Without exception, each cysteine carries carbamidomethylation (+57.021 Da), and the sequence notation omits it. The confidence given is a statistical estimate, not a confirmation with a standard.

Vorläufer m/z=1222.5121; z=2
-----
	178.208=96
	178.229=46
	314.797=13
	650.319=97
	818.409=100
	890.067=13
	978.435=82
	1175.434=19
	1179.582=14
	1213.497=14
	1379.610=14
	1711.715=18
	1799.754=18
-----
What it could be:
#1 GGAGNTSTSCGDSNSICPAPSTMSK | 0.60
#2 something else | 0.40
Neutral mass: 2443.010 Da
Interpreted peaks:
- y8, 818.409
- y6, 650.319
- y9, 978.435
- y16, 1711.715
- p-H2O 2+, 1213.497

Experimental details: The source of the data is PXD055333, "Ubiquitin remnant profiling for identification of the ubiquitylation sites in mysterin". Organism(s): Homo sapiens. Sample details: strain: HEK293T; material: cells; genotype: mysterin RING finger mutant (H4014N) overexpression; extract: K-ε-GG ubiquitin remnant peptide enrichment. The digesting enzyme was trypsin. MS2 spectra: HCD, acquired on Orbitrap Fusion Lumos.